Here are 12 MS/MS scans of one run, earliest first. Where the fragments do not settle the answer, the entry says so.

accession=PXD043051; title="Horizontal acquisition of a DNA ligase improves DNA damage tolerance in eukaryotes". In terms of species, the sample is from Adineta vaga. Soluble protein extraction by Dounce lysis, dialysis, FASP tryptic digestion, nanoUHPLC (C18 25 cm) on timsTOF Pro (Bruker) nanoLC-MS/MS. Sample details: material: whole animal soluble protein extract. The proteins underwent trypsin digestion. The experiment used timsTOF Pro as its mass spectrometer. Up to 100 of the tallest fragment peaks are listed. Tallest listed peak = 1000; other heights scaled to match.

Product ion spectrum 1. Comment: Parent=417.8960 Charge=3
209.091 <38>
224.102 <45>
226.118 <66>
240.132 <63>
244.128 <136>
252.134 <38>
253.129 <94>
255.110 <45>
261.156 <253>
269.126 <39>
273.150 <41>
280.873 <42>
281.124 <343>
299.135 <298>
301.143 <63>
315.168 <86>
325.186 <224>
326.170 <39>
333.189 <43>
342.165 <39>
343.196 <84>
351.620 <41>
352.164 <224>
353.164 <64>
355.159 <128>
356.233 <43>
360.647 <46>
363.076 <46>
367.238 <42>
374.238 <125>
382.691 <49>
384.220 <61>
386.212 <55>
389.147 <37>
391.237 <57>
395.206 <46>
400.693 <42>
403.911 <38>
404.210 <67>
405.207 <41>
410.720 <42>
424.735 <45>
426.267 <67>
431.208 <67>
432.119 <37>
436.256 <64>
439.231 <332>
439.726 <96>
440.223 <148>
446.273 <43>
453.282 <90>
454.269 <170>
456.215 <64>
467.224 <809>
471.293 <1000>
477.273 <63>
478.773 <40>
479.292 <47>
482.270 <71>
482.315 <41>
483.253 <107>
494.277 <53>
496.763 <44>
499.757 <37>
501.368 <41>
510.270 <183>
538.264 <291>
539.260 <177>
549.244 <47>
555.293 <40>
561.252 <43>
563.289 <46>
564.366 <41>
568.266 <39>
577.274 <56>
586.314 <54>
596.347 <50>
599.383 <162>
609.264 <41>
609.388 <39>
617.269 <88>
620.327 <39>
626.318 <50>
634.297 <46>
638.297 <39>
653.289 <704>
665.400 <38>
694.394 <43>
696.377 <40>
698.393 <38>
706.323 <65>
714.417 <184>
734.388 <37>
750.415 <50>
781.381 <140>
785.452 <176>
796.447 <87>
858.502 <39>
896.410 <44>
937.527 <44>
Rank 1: QST[Dehydrated]PAADKPLNK
Estimated confidence: 0.50
Could also be: QS[Dehydrated]TPAADKPLNK (0.40)
The doubt is over which residue is modified.
Interpreted peaks (best match): [(471.293, "y4+"), (467.224, "b5+"), (653.289, "b7+"), (281.124, "b3-H2O+"), (439.231, "a5+"), (299.135, "b3+"), (538.264, "b6+"), (261.156, "y2+"), (325.186, "int. PLN"), (714.417, "y6+"), (510.270, "a6+"), (785.452, "y7+"), (454.269, "y4-NH3+"), (599.383, "y5+"), (781.381, "b8+"), (244.128, "y2-NH3+"), (355.159, "int. PAAD"), (374.238, "y3+"), (483.253, "int. PAADK"), (439.726, "b9++"), (453.282, "y4-H2O+"), (315.168, "int. ADK"), (431.208, "b9-NH3++"), (477.273, "y9++"), (384.220, "y7-H2O++"), (252.134, "int. T[Dehydrated]PA")]

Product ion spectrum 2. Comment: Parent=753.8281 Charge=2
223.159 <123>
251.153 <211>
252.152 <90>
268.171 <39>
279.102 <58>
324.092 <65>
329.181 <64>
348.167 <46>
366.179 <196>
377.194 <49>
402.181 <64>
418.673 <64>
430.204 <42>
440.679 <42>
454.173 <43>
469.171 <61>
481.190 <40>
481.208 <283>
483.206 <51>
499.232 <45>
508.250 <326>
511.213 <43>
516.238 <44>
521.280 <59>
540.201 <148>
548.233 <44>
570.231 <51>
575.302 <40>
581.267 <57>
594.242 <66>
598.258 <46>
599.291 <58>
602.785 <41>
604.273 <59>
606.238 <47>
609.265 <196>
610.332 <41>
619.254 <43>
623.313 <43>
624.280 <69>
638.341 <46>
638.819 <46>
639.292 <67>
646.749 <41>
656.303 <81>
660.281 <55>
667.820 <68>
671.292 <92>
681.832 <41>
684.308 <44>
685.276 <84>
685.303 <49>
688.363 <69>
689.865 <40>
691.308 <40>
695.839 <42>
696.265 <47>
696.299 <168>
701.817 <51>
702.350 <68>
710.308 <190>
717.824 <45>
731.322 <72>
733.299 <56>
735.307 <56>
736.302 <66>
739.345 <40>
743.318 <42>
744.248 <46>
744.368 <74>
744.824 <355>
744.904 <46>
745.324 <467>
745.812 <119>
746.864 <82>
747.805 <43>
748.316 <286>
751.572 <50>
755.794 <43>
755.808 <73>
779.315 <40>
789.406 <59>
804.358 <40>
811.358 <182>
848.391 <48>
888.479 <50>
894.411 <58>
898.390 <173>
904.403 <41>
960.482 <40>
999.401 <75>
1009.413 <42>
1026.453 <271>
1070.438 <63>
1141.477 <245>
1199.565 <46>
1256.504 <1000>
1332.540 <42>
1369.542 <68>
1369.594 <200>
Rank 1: none found

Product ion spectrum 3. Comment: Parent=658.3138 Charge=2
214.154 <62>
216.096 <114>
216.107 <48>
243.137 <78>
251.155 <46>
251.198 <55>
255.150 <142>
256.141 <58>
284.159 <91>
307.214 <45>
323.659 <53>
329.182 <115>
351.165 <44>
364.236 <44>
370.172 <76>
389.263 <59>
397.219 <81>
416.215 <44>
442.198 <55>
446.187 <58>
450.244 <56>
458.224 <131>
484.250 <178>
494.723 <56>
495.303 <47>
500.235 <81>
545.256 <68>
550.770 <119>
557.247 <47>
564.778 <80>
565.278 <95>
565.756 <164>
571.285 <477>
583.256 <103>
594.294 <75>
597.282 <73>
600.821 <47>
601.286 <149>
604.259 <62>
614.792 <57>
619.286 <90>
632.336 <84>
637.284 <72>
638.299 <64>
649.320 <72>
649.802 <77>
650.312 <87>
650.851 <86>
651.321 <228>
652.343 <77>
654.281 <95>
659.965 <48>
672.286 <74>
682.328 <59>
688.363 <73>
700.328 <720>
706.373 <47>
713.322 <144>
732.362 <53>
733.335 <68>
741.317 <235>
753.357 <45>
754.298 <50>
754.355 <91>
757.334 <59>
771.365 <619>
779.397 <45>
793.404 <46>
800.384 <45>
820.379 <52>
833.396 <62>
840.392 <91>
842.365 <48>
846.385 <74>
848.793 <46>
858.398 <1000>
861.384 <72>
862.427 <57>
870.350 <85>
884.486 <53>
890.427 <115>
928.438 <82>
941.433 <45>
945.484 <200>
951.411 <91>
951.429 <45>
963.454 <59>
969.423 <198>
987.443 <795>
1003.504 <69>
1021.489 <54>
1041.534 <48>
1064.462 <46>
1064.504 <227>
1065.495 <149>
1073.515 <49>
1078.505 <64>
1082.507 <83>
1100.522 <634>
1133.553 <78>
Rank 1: SQIESAESSAAHV
Estimated confidence: 0.99
Precursor error: +6.0 ppm
Bond coverage: 10 of 12
Specificity: one end was not made by the enzyme
Stretches of unproven order: H12-V13
Interpreted peaks: [(858.398, "y9+"), (987.443, "y10+"), (700.328, "y7+"), (1100.522, "y11+"), (771.365, "y8+"), (571.285, "y6+"), (969.423, "y10-H2O+"), (484.250, "y5+"), (255.150, "y2+"), (458.224, "b4+"), (550.770, "y11++"), (329.182, "b3+"), (216.096, "b2+"), (840.392, "y9-H2O+"), (1082.507, "y11-H2O+"), (397.219, "y4+"), (649.802, "precursor-NH3++"), (545.256, "b5+"), (682.328, "y7-H2O+"), (614.792, "y12++"), (753.357, "y8-H2O+")]

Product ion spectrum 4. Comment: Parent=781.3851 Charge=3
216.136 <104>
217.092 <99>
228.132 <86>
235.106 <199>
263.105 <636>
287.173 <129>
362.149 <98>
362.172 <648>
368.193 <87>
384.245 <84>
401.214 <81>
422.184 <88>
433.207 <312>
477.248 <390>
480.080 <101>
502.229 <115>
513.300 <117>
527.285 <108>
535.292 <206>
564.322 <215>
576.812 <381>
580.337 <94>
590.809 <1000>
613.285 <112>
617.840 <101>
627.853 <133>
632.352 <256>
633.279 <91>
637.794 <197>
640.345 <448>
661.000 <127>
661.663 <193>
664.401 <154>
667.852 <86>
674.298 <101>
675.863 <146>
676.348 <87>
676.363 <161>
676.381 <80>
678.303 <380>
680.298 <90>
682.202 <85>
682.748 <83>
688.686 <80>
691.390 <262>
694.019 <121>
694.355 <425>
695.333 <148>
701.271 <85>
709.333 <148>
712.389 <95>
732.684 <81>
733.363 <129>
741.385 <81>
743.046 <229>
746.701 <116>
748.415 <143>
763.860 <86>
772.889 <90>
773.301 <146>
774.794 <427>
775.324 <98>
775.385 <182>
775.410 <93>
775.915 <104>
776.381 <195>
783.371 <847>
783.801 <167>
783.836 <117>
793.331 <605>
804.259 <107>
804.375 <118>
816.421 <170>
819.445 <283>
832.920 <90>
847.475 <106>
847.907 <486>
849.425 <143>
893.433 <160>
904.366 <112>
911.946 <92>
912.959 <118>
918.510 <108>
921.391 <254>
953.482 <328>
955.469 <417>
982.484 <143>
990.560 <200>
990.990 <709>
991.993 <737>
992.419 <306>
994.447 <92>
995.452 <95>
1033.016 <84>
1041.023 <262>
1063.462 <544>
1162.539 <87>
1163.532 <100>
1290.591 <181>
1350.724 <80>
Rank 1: DFVASKPAHVQVAAQN[Deamidated]C[Carbamidomethyl]YHAK
Estimated confidence: 0.99
Precursor error: +2.6 ppm
Bond coverage: 15 of 20
Stretches of unproven order: P7-A8, C17-K21
Interpreted peaks: [(590.809, "b11++"), (990.990, "y18++"), (362.172, "b3+"), (263.105, "b2+"), (793.331, "y6+"), (1063.462, "y9+"), (847.907, "y15++"), (640.345, "b12++"), (955.469, "y17++"), (477.248, "b9++"), (678.303, "y5+"), (953.482, "b9+"), (433.207, "b4+"), (992.419, "y8+"), (632.352, "int. PAHVQV"), (921.391, "y7+"), (743.046, "y20+++"), (235.106, "a2+"), (775.385, "precursor-H2O+++"), (1290.591, "y11+"), (816.421, "b8+"), (676.363, "b13++ 13C"), (695.333, "y12++"), (675.863, "b13++"), (982.484, "y18-NH3++"), (287.173, "int. ASK"), (694.019, "y19+++"), (502.229, "b5-H2O+"), (904.366, "y7-NH3+"), (216.136, "int. SK"), (775.915, "b15++ 13C"), (775.410, "b15++"), (911.946, "y16++"), (832.920, "b16++"), (1162.539, "y10+"), (228.132, "int. VQ"), (763.860, "y13++"), (1350.724, "b13+")]

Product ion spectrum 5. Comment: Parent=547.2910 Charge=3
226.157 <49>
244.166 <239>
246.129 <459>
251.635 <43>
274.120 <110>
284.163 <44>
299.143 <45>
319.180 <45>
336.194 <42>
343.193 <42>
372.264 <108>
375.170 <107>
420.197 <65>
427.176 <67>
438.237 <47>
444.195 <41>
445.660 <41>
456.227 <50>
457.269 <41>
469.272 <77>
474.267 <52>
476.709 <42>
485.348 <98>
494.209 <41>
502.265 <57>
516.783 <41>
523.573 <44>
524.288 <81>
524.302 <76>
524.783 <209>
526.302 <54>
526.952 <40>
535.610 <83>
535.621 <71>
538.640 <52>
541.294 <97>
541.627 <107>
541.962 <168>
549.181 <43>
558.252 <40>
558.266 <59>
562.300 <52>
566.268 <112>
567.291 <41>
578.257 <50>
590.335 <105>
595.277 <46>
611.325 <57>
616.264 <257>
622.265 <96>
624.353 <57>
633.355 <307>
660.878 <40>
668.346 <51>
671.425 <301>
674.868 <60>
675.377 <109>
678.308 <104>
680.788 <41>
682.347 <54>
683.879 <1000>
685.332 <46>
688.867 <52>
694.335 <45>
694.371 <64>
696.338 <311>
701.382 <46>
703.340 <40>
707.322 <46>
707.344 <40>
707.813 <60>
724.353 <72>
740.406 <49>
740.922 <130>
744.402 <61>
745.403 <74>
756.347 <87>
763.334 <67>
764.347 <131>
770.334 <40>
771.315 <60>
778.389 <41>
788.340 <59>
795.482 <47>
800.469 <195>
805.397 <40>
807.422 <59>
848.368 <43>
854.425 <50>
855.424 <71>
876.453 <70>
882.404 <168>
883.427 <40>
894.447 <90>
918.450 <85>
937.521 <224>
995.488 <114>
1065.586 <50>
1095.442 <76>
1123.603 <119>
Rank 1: C[Carbamidomethyl]LTPTQHEWIKPK as its M+2 isotope
Estimated confidence: 0.99
Bond coverage: 9 of 12
Stretches of unproven order: C1-L2, P4-T5, P12-K13
Interpreted peaks: [(246.129, "a2+"), (671.425, "y5+"), (244.166, "y2+"), (937.521, "y7+"), (524.783, "y8-NH3++"), (800.469, "y6+"), (274.120, "b2+"), (372.264, "y3+"), (375.170, "b3+"), (485.348, "y4+"), (524.288, "y8-H2O++"), (469.272, "y7++"), (1065.586, "y8+"), (226.157, "y2-H2O+")]

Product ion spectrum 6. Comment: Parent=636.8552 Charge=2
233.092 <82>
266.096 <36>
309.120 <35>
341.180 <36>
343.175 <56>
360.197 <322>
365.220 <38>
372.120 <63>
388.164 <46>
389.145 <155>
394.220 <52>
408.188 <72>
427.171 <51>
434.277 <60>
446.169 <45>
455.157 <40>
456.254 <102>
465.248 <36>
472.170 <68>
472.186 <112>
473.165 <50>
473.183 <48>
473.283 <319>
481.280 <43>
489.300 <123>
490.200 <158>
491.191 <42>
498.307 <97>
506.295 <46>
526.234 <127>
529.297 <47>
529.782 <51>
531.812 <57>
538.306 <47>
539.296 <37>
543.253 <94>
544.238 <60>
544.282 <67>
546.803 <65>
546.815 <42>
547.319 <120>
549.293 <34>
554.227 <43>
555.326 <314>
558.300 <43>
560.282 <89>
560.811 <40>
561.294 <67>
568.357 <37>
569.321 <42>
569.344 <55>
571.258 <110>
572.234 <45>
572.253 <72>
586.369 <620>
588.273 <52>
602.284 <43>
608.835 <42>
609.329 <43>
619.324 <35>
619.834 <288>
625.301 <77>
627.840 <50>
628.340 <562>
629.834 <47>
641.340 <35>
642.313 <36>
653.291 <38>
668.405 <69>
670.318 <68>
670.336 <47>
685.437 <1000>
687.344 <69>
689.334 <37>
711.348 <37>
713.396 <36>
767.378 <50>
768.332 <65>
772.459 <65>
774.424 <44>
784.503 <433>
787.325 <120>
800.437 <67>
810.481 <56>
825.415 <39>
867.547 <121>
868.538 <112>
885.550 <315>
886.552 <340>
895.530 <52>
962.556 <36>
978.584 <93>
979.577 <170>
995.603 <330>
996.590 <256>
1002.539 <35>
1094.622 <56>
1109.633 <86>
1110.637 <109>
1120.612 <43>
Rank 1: YNQT[Dehydrated]VVLLGQR
Estimated confidence: 0.85
Could also be: none of these (0.15)
Precursor error: -2.2 ppm
Bond coverage: 8 of 10
Stretches of unproven order: G9-R11
Interpreted peaks: [(685.437, "y6+"), (586.369, "y5+"), (628.340, "precursor-NH3++"), (784.503, "y7+"), (995.603, "y9+"), (360.197, "y3+"), (473.283, "y4+"), (555.326, "y10++"), (389.145, "b3-NH3+"), (489.300, "y9-H2O++"), (867.547, "y8+"), (472.186, "b4-NH3+"), (571.258, "b5-NH3+"), (1110.637, "y10+ 13C"), (456.254, "y4-NH3+"), (498.307, "y9++"), (978.584, "y9-NH3+"), (560.282, "a5+"), (1109.633, "y10+"), (668.405, "y6-NH3+"), (687.344, "b6+"), (670.318, "b6-NH3+"), (800.437, "b7+"), (434.277, "y8++"), (343.175, "y3-NH3+"), (569.344, "y5-NH3+"), (588.273, "b5+"), (627.840, "precursor-H2O++"), (388.164, "b3-H2O+"), (546.815, "y10-NH3++")]

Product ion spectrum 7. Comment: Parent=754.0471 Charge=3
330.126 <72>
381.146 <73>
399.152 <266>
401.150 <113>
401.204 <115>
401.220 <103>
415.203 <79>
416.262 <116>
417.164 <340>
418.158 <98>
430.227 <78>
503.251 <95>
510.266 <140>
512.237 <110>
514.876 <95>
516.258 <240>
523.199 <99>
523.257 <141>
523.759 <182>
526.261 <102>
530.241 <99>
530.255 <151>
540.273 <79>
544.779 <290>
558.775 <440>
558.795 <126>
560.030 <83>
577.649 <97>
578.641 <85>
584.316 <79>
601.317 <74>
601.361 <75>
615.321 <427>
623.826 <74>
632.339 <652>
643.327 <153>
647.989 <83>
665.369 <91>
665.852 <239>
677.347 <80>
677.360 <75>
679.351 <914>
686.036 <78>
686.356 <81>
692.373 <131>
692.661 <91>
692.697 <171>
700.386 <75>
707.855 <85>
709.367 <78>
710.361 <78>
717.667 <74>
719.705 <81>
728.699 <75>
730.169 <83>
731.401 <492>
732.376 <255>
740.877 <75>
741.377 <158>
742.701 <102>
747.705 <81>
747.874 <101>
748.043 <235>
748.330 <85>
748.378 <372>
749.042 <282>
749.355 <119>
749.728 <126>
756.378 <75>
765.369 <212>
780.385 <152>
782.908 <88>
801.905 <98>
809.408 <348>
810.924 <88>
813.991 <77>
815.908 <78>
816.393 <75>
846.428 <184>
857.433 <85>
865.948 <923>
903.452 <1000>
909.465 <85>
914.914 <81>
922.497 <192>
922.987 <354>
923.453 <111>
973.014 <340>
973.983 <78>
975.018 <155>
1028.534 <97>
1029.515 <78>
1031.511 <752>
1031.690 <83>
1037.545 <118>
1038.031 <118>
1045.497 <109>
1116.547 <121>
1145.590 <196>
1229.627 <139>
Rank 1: DAETILHQHAIQGDVTDIQR
Estimated confidence: 0.75
Could also be: none of these (0.25)
Interpreted peaks: [(903.452, "y8+"), (865.948, "y15++"), (679.351, "b12++"), (1031.511, "y9+"), (632.339, "y5+"), (731.401, "y6+"), (558.775, "b10++"), (615.321, "b11++"), (748.378, "precursor-NH3+++"), (809.408, "y14++"), (417.164, "b4+"), (973.014, "y17++"), (399.152, "b4-H2O+"), (732.376, "y13-NH3++"), (516.258, "y9++"), (748.043, "precursor-H2O+++"), (765.369, "b14++"), (922.497, "y16++"), (846.428, "y7+"), (523.759, "b9++ 13C"), (643.327, "b6+"), (780.385, "b7+"), (523.257, "b9++"), (1229.627, "b11+"), (1116.547, "b10+"), (1037.545, "y18++"), (416.262, "y3+"), (512.237, "b5-H2O+"), (1045.497, "b9+"), (530.241, "b5+"), (1028.534, "y18-H2O++"), (857.433, "y15-NH3++"), (707.855, "b13++"), (415.203, "y7-NH3++"), (756.378, "b14-H2O++"), (740.877, "y13++")]

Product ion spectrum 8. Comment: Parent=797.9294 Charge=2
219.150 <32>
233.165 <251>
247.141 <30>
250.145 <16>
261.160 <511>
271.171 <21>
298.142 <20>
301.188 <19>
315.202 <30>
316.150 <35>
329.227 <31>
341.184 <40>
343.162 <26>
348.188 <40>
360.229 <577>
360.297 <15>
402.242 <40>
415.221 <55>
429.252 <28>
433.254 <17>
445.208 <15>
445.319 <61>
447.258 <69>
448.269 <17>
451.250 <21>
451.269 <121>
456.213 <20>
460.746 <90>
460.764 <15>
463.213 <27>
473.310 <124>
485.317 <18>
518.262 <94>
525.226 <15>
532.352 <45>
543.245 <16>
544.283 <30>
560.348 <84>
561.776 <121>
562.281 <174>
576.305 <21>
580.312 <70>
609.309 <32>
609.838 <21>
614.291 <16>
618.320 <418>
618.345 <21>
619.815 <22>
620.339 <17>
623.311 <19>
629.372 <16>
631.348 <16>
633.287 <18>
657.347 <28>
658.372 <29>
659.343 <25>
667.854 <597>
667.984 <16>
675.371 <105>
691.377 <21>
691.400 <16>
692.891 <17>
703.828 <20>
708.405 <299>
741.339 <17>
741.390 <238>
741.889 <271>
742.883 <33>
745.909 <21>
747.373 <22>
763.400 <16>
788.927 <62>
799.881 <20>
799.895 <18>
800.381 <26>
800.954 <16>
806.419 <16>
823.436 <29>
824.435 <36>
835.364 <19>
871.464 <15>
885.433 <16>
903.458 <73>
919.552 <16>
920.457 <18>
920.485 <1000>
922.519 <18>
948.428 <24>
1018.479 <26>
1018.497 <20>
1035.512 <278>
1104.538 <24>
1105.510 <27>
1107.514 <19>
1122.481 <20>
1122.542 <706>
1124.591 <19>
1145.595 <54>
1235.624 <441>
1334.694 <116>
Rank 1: no reliable match

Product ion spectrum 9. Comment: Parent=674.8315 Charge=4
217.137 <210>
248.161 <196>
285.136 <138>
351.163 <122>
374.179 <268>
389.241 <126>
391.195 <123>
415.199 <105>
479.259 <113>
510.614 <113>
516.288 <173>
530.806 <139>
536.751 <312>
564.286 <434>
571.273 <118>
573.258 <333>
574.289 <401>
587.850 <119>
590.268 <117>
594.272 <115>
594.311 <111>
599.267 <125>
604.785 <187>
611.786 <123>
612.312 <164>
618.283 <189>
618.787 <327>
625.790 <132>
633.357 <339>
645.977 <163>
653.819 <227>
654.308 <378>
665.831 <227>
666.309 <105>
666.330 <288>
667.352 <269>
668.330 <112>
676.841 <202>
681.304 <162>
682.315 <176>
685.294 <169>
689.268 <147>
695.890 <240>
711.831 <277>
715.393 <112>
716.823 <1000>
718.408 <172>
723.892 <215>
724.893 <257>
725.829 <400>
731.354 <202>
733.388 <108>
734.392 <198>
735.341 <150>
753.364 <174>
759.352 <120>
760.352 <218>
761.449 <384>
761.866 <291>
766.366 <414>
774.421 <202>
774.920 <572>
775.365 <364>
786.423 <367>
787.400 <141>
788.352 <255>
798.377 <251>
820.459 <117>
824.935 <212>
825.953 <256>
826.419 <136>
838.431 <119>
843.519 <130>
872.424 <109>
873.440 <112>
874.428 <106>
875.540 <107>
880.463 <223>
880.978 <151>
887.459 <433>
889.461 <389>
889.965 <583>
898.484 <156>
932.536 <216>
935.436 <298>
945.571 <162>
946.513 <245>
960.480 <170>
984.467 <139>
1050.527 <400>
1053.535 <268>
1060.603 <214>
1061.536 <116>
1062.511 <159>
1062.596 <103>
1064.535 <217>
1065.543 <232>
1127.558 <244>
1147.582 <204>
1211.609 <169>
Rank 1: AEAHFEIHHYAGSVPYT[Dehydrated]ATGWLEK
Estimated confidence: 0.70
Could also be: AEAHFEIHHYAGSVPYTAT[Dehydrated]GWLEK (0.15); none of these (0.15)
The doubt is over which residue is modified.
Interpreted peaks (best match): [(716.823, "b13-H2O++"), (887.459, "y8+"), (574.289, "y10++"), (1050.527, "y9+"), (725.829, "b13++"), (775.365, "b14++"), (536.751, "b9++"), (935.436, "b8+"), (798.377, "b7+"), (1147.582, "y10+"), (618.283, "b10++"), (682.315, "b12++"), (685.294, "b6+"), (1062.511, "y19-NH3++"), (787.400, "y7-NH3+"), (389.241, "y3+"), (872.424, "y16-H2O++"), (733.388, "y6+"), (415.199, "int. PYT[Dehydrated]A")]

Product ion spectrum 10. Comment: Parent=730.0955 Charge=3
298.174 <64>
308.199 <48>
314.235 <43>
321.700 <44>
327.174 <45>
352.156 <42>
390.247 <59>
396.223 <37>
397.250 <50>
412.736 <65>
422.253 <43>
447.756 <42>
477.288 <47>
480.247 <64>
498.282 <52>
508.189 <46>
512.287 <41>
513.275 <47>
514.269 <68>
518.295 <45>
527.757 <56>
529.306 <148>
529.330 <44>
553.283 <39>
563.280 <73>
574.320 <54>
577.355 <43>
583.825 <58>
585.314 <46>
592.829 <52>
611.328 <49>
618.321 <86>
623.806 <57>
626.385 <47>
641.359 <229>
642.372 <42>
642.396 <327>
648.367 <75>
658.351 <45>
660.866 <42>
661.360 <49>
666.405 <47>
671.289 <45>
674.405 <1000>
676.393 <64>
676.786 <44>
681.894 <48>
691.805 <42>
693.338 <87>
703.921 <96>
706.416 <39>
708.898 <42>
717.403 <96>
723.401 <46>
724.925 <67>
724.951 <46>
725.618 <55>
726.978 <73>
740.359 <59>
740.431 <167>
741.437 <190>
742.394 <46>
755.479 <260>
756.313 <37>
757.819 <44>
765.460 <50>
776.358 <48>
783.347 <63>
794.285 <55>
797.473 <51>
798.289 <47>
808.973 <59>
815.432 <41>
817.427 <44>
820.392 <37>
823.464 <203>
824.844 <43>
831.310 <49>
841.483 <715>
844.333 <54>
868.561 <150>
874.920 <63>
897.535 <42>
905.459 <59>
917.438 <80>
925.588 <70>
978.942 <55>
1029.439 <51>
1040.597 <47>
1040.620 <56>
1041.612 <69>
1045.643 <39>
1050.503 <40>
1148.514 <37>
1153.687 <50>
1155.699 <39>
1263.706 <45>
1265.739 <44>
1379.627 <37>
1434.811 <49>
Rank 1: K[Carbamidomethyl]GGVEIVTPPLDGLILPGVTR
Estimated confidence: 0.65
Could also be: KGGVE[Carbamidomethyl]IVTPPLDGLILPGVTR (0.05); none of these (0.30)
The doubt is over which residue is modified.
Interpreted peaks (best match): [(674.405, "y13++"), (841.483, "b8+"), (642.396, "y6+"), (755.479, "y7+"), (641.359, "b6+"), (823.464, "b8-H2O+"), (740.431, "b7+"), (868.561, "y8+"), (529.306, "y5+"), (717.403, "b14++"), (925.588, "y9+"), (724.925, "y14++"), (412.736, "b8-NH3++"), (298.174, "int. VTP"), (480.247, "int. PPLDG"), (1040.620, "y10+"), (1153.687, "y11+"), (765.460, "y15-H2O++"), (308.199, "int. PPL"), (723.401, "b7-NH3+"), (518.295, "b10++"), (1263.706, "b12+"), (321.700, "y6++"), (577.355, "y11++"), (660.866, "b13++"), (708.898, "b14-NH3++"), (512.287, "y5-NH3+")]

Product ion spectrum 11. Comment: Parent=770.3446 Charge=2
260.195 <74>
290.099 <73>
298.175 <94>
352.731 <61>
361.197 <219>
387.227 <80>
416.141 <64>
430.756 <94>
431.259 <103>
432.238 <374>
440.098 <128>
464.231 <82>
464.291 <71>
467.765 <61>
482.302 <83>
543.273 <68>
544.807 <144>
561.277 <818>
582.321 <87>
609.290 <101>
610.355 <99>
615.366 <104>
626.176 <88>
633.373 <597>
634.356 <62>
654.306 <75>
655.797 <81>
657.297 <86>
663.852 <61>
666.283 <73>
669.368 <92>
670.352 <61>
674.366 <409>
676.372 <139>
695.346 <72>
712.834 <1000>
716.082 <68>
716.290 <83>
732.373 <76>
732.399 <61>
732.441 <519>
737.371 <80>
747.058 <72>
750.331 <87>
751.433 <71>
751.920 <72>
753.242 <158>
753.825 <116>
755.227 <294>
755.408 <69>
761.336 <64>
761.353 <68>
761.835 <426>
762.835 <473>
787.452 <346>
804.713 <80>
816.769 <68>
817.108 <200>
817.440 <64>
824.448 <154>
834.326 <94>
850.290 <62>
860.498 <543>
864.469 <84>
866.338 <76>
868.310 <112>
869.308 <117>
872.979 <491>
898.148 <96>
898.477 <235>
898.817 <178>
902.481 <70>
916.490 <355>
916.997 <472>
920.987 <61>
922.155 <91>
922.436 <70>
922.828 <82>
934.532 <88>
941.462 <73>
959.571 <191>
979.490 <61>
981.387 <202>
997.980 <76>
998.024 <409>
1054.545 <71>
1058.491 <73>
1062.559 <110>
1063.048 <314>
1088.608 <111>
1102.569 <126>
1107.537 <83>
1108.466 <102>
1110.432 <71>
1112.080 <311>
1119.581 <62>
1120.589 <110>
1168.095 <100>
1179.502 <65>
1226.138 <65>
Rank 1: DNGEWELIEAWR with a sodium ion in place of a proton (+21.982 Da); the site is not settled
Estimated confidence: 0.90
Interpreted peaks: [(561.277, "y4+"), (761.835, "precursor-NH3++"), (674.366, "y5+"), (432.238, "y3+"), (916.490, "y7+"), (787.452, "y6+"), (898.477, "y7-H2O+"), (361.197, "y2+"), (753.242, "b6+"), (1102.569, "y8+"), (1108.466, "b9+"), (866.338, "b7+"), (543.273, "y4-H2O+"), (1179.502, "b10+"), (761.336, "precursor-H2O++")]

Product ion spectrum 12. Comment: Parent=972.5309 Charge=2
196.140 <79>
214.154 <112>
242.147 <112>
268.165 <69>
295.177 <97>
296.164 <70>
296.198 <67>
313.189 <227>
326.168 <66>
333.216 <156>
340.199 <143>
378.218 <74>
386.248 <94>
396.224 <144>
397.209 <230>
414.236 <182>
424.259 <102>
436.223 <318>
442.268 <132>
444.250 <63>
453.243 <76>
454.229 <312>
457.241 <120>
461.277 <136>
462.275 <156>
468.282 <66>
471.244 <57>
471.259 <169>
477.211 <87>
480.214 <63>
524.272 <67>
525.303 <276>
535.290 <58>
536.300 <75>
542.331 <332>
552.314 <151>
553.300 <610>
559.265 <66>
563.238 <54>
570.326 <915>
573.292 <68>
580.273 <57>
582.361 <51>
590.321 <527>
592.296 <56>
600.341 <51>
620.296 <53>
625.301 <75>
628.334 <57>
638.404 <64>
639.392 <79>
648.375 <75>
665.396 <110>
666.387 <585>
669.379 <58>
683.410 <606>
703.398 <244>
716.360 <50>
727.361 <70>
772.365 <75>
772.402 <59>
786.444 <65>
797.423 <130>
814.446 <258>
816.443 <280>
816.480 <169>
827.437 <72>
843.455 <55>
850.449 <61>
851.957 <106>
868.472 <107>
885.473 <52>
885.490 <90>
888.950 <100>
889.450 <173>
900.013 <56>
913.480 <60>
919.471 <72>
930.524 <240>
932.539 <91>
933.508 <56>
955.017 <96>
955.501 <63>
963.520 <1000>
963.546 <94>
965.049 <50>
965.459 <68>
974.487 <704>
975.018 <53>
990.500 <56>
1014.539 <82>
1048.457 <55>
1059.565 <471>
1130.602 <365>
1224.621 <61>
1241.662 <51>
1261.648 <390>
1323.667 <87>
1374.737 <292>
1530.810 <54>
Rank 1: unknown